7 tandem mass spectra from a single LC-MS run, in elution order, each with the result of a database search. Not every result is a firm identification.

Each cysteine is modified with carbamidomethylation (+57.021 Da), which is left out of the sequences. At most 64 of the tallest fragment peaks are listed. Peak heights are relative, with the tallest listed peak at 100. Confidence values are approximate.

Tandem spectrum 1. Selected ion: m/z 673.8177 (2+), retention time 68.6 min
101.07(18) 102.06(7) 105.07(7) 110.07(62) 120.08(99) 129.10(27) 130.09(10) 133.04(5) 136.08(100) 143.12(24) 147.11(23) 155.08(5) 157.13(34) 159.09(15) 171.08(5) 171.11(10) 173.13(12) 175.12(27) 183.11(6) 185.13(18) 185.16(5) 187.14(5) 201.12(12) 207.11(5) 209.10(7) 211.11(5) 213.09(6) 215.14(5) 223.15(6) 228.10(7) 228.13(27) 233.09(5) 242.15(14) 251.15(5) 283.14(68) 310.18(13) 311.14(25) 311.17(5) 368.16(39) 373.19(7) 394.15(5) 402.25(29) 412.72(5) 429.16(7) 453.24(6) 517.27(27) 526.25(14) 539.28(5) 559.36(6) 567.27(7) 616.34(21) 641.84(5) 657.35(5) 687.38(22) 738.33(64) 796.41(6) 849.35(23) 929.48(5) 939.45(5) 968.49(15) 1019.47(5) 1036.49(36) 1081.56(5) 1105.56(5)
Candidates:
1. FYGLQPDSEYK, probability 0.99
Source protein: Collagen alpha-1(XIV) chain (COL14A1, Q05707)
Specificity: one end was not made by the enzyme
Fragment matches:
101.07(18)(Q immonium) 102.06(7)(E immonium) 105.07(7)(n/a) 110.07(62)(n/a) 120.08(99)(F immonium) 129.10(27)(y(1)-H2O) 130.09(10)(y(1)-NH3) 133.04(5)(n/a) 136.08(100)(Y immonium) 143.12(24)(int(GL-CO)) 147.11(23)(y(1)) 155.08(5)(n/a) 157.13(34)(n/a) 159.09(15)(n/a) 171.08(5)(n/a) 171.11(10)(int(GL)) 173.13(12)(n/a) 175.12(27)(n/a) 183.11(6)(n/a) 185.13(18)(n/a) 185.16(5)(n/a) 187.14(5)(n/a) 201.12(12)(n/a) 207.11(5)(n/a) 209.10(7)(n/a) 211.11(5)(n/a) 213.09(6)(int(PD)) 215.14(5)(n/a) 223.15(6)(n/a) 228.10(7)(n/a) 228.13(27)(n/a) 233.09(5)(n/a) 242.15(14)(int(LQ)) 251.15(5)(n/a) 283.14(68)(a(2)) 310.18(13)(y(2)) 311.14(25)(b(2)) 311.17(5)(n/a) 368.16(39)(b(3)) 373.19(7)(n/a) 394.15(5)(n/a) 402.25(29)(n/a) 412.72(5)(n/a) 429.16(7)(int(PDSE)) 453.24(6)(n/a) 517.27(27)(n/a) 526.25(14)(y(4)) 539.28(5)(n/a) 559.36(6)(n/a) 567.27(7)(n/a) 616.34(21)(n/a) 641.84(5)(n/a) 657.35(5)(n/a) 687.38(22)(n/a) 738.33(64)(y(6)) 796.41(6)(n/a) 849.35(23)(y(7)-NH3) 929.48(5)(n/a) 939.45(5)(n/a) 968.49(15)(n/a) 1019.47(5)(n/a) 1036.49(36)(y(9)) 1081.56(5)(n/a) 1105.56(5)(n/a)

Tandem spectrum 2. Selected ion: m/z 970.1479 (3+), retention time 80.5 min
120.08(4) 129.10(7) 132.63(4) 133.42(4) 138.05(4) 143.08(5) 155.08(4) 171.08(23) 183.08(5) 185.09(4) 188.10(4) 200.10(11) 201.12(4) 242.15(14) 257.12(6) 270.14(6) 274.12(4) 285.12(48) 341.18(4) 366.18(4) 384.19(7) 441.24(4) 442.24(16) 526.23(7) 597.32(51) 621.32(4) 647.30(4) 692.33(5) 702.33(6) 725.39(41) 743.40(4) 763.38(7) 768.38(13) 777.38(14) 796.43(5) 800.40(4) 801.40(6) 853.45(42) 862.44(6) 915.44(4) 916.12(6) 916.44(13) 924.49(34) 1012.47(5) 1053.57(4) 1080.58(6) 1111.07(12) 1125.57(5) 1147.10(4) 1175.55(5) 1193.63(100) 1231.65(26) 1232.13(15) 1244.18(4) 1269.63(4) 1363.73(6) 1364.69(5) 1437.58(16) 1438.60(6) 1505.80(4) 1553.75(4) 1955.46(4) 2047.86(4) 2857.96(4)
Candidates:
1. SPACRAIAPTPGALGDDSSTAIAPTPGTPR via the M+3 peak, probability 0.50
2. anything else, probability 0.50
Fragment matches:
120.08(4)(n/a) 129.10(7)(n/a) 132.63(4)(n/a) 133.42(4)(n/a) 138.05(4)(n/a) 143.08(5)(n/a) 155.08(4)(n/a) 171.08(23)(n/a) 183.08(5)(n/a) 185.09(4)(b(2)) 188.10(4)(n/a) 200.10(11)(n/a) 201.12(4)(n/a) 242.15(14)(n/a) 257.12(6)(n/a) 270.14(6)(n/a) 274.12(4)(n/a) 285.12(48)(n/a) 341.18(4)(n/a) 366.18(4)(n/a) 384.19(7)(n/a) 441.24(4)(n/a) 442.24(16)(n/a) 526.23(7)(n/a) 597.32(51)(n/a) 621.32(4)(n/a) 647.30(4)(n/a) 692.33(5)(n/a) 702.33(6)(n/a) 725.39(41)(y(7)) 743.40(4)(n/a) 763.38(7)(n/a) 768.38(13)(b(16)^2+) 777.38(14)(n/a) 796.43(5)(y(8)) 800.40(4)(n/a) 801.40(6)(n/a) 853.45(42)(n/a) 862.44(6)(n/a) 915.44(4)(n/a) 916.12(6)(n/a) 916.44(13)(n/a) 924.49(34)(b(9)) 1012.47(5)(n/a) 1053.57(4)(n/a) 1080.58(6)(n/a) 1111.07(12)(n/a) 1125.57(5)(n/a) 1147.10(4)(n/a) 1175.55(5)(n/a) 1193.63(100)(n/a) 1231.65(26)(n/a) 1232.13(15)(n/a) 1244.18(4)(n/a) 1269.63(4)(n/a) 1363.73(6)(b(14)) 1364.69(5)(n/a) 1437.58(16)(n/a) 1438.60(6)(n/a) 1505.80(4)(n/a) 1553.75(4)(n/a) 1955.46(4)(n/a) 2047.86(4)(n/a) 2857.96(4)(n/a)

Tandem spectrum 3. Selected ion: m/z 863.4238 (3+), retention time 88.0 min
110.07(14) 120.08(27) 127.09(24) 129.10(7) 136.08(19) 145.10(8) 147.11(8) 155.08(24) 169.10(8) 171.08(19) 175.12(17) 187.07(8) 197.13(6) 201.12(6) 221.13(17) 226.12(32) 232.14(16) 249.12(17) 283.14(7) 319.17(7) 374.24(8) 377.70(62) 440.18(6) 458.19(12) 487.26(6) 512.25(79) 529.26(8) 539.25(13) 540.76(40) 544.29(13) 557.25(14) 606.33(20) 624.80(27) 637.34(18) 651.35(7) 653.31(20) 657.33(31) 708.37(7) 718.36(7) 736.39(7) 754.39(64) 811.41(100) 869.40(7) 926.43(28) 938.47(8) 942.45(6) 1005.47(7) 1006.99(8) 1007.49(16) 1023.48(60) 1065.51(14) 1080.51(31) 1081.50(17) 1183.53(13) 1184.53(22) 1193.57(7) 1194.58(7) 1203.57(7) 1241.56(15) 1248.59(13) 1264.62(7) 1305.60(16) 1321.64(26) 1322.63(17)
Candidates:
1. N(deam)DLASRNPTFMGLALHCIASVGSR, probability 0.15
2. NDLASRN(deam)PTFMGLALHCIASVGSR, probability 0.15
3. anything else, probability 0.70
Same sequence; the site is what is uncertain.
Fragment matches (best match):
110.07(14)(H immonium) 120.08(27)(F immonium) 127.09(24)(n/a) 129.10(7)(n/a) 136.08(19)(n/a) 145.10(8)(n/a) 147.11(8)(n/a) 155.08(24)(n/a) 169.10(8)(n/a) 171.08(19)(n/a) 175.12(17)(y(1)) 187.07(8)(n/a) 197.13(6)(n/a) 201.12(6)(n/a) 221.13(17)(n/a) 226.12(32)(n/a) 232.14(16)(n/a) 249.12(17)(n/a) 283.14(7)(n/a) 319.17(7)(y(3)) 374.24(8)(n/a) 377.70(62)(n/a) 440.18(6)(n/a) 458.19(12)(n/a) 487.26(6)(y(5)-H2O) 512.25(79)(n/a) 529.26(8)(n/a) 539.25(13)(n/a) 540.76(40)(n/a) 544.29(13)(n/a) 557.25(14)(n/a) 606.33(20)(n/a) 624.80(27)(b(11)^2+) 637.34(18)(n/a) 651.35(7)(n/a) 653.31(20)(b(12)^2+) 657.33(31)(n/a) 708.37(7)(n/a) 718.36(7)(n/a) 736.39(7)(y(14)^2+) 754.39(64)(n/a) 811.41(100)(n/a) 869.40(7)(b(8)) 926.43(28)(n/a) 938.47(8)(n/a) 942.45(6)(n/a) 1005.47(7)(n/a) 1006.99(8)(b(18)^2+) 1007.49(16)(b(18)^2+ isotope) 1023.48(60)(n/a) 1065.51(14)(n/a) 1080.51(31)(n/a) 1081.50(17)(n/a) 1183.53(13)(n/a) 1184.53(22)(n/a) 1193.57(7)(n/a) 1194.58(7)(n/a) 1203.57(7)(n/a) 1241.56(15)(n/a) 1248.59(13)(b(11)) 1264.62(7)(n/a) 1305.60(16)(b(12)) 1321.64(26)(n/a) 1322.63(17)(n/a)

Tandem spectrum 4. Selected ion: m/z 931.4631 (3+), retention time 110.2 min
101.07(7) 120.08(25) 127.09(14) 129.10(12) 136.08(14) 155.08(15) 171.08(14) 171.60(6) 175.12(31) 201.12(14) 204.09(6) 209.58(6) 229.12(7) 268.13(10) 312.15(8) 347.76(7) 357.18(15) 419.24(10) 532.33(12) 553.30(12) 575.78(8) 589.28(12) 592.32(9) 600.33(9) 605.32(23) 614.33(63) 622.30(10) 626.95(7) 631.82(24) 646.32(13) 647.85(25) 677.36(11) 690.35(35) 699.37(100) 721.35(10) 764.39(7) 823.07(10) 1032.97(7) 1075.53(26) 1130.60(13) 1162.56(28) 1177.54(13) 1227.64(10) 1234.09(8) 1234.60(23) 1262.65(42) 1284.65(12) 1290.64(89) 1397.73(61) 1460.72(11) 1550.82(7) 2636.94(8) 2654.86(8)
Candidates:
1. NPPTYSSSTSMAAVIGNPKLPSAVMDR via the M+1 peak, probability 0.60
2. anything else, probability 0.40
Fragment matches:
101.07(7)(n/a) 120.08(25)(n/a) 127.09(14)(n/a) 129.10(12)(n/a) 136.08(14)(Y immonium) 155.08(15)(n/a) 171.08(14)(n/a) 171.60(6)(n/a) 175.12(31)(y(1)) 201.12(14)(n/a) 204.09(6)(n/a) 209.58(6)(n/a) 229.12(7)(n/a) 268.13(10)(n/a) 312.15(8)(n/a) 347.76(7)(n/a) 357.18(15)(n/a) 419.24(10)(n/a) 532.33(12)(n/a) 553.30(12)(n/a) 575.78(8)(n/a) 589.28(12)(n/a) 592.32(9)(n/a) 600.33(9)(n/a) 605.32(23)(y(11)-H2O^2+) 614.33(63)(y(11)^2+) 622.30(10)(n/a) 626.95(7)(n/a) 631.82(24)(n/a) 646.32(13)(n/a) 647.85(25)(n/a) 677.36(11)(n/a) 690.35(35)(n/a) 699.37(100)(y(13)^2+) 721.35(10)(n/a) 764.39(7)(n/a) 823.07(10)(n/a) 1032.97(7)(n/a) 1075.53(26)(n/a) 1130.60(13)(n/a) 1162.56(28)(n/a) 1177.54(13)(n/a) 1227.64(10)(y(11)) 1234.09(8)(n/a) 1234.60(23)(n/a) 1262.65(42)(n/a) 1284.65(12)(y(12)) 1290.64(89)(y(25)^2+) 1397.73(61)(y(13)) 1460.72(11)(n/a) 1550.82(7)(y(15)-NH3) 2636.94(8)(n/a) 2654.86(8)(n/a)

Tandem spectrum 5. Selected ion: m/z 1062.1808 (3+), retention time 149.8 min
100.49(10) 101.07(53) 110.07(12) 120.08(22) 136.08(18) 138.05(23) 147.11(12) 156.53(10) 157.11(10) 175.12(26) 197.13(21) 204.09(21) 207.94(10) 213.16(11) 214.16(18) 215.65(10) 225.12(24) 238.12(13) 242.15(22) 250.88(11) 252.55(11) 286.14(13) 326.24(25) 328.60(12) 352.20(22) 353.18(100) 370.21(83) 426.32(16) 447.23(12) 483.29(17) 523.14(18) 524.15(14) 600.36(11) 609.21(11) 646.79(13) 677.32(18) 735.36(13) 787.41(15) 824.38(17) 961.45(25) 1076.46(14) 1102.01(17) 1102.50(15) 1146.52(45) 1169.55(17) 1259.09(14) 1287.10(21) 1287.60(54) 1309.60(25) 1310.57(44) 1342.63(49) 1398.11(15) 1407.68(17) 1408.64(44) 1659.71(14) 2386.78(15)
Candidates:
1. QLQLQGGSGLNTGSALSYVYAN(deam)HFTEAGGSR, probability 0.65
2. QLQLQGGSGLN(deam)TGSALSYVYANHFTEAGGSR, probability 0.15
3. anything else, probability 0.20
Same sequence; the site is what is uncertain.
Fragment matches (best match):
100.49(10)(n/a) 101.07(53)(a(1)) 110.07(12)(H immonium) 120.08(22)(F immonium) 136.08(18)(Y immonium) 138.05(23)(n/a) 147.11(12)(n/a) 156.53(10)(n/a) 157.11(10)(n/a) 175.12(26)(y(1)) 197.13(21)(n/a) 204.09(21)(n/a) 207.94(10)(n/a) 213.16(11)(n/a) 214.16(18)(a(2)) 215.65(10)(n/a) 225.12(24)(b(2)-NH3) 238.12(13)(n/a) 242.15(22)(b(2)) 250.88(11)(n/a) 252.55(11)(n/a) 286.14(13)(n/a) 326.24(25)(n/a) 328.60(12)(n/a) 352.20(22)(b(3)-H2O) 353.18(100)(b(3)-NH3) 370.21(83)(b(3)) 426.32(16)(n/a) 447.23(12)(y(5)) 483.29(17)(b(4)) 523.14(18)(n/a) 524.15(14)(n/a) 600.36(11)(n/a) 609.21(11)(n/a) 646.79(13)(y(12)-H2O^2+) 677.32(18)(y(7)) 735.36(13)(n/a) 787.41(15)(n/a) 824.38(17)(y(8)) 961.45(25)(y(9)) 1076.46(14)(y(10)) 1102.01(17)(y(21)^2+) 1102.50(15)(n/a) 1146.52(45)(n/a) 1169.55(17)(n/a) 1259.09(14)(y(25)^2+) 1287.10(21)(n/a) 1287.60(54)(y(26)^2+) 1309.60(25)(n/a) 1310.57(44)(y(12)) 1342.63(49)(y(27)-H2O^2+) 1398.11(15)(n/a) 1407.68(17)(n/a) 1408.64(44)(n/a) 1659.71(14)(y(15)) 2386.78(15)(n/a)

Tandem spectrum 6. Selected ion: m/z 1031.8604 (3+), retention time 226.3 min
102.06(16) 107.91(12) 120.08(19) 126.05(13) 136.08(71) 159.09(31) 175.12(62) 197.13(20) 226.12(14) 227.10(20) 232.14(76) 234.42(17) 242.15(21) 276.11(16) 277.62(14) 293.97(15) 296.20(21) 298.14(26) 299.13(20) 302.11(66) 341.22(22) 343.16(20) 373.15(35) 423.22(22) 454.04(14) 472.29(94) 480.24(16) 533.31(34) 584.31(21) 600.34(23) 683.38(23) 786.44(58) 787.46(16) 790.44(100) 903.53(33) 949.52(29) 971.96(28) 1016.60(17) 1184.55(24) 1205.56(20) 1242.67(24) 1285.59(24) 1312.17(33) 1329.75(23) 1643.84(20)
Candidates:
1. LQVQDVPAGDDTYVCTAQNLLGSISTIGR via the M+2 peak, probability 0.85
2. anything else, probability 0.15
Source protein: Sialoadhesin (SIGLEC1, Q9BZZ2)
Fragment matches:
102.06(16)(n/a) 107.91(12)(n/a) 120.08(19)(n/a) 126.05(13)(n/a) 136.08(71)(Y immonium) 159.09(31)(n/a) 175.12(62)(y(1)) 197.13(20)(n/a) 226.12(14)(int(PAG)) 227.10(20)(n/a) 232.14(76)(y(2)) 234.42(17)(n/a) 242.15(21)(b(2)) 276.11(16)(n/a) 277.62(14)(n/a) 293.97(15)(n/a) 296.20(21)(n/a) 298.14(26)(n/a) 299.13(20)(n/a) 302.11(66)(n/a) 341.22(22)(b(3)) 343.16(20)(int(VQD)) 373.15(35)(n/a) 423.22(22)(n/a) 454.04(14)(n/a) 472.29(94)(n/a) 480.24(16)(n/a) 533.31(34)(y(5)) 584.31(21)(b(5)) 600.34(23)(n/a) 683.38(23)(b(6)) 786.44(58)(n/a) 787.46(16)(n/a) 790.44(100)(y(8)) 903.53(33)(y(9)) 949.52(29)(n/a) 971.96(28)(n/a) 1016.60(17)(y(10)) 1184.55(24)(n/a) 1205.56(20)(n/a) 1242.67(24)(n/a) 1285.59(24)(n/a) 1312.17(33)(n/a) 1329.75(23)(y(13)) 1643.84(20)(n/a)

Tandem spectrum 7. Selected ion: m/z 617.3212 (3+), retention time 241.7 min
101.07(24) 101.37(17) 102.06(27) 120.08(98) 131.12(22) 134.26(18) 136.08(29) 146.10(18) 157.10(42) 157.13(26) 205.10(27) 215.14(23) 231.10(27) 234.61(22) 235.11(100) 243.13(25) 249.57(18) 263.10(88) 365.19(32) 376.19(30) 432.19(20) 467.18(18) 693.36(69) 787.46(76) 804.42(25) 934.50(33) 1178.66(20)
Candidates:
1. VGNLTAHTSYEISAWAK via the M+2 peak, probability 0.45
2. anything else, probability 0.55
Fragment matches:
101.07(24)(n/a) 101.37(17)(n/a) 102.06(27)(E immonium) 120.08(98)(n/a) 131.12(22)(n/a) 134.26(18)(n/a) 136.08(29)(Y immonium) 146.10(18)(n/a) 157.10(42)(b(2)) 157.13(26)(n/a) 205.10(27)(n/a) 215.14(23)(n/a) 231.10(27)(n/a) 234.61(22)(n/a) 235.11(100)(n/a) 243.13(25)(n/a) 249.57(18)(n/a) 263.10(88)(n/a) 365.19(32)(n/a) 376.19(30)(n/a) 432.19(20)(n/a) 467.18(18)(n/a) 693.36(69)(b(7)) 787.46(76)(n/a) 804.42(25)(y(7)) 934.50(33)(n/a) 1178.66(20)(n/a)

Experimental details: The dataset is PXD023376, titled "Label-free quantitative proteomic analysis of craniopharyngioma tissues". Species sampled: Homo sapiens. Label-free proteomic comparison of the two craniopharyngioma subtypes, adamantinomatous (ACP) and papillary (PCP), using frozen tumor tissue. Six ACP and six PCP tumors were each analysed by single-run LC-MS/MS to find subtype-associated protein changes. Digested with trypsin. Instrument: Q Exactive Plus (fragmentation by HCD).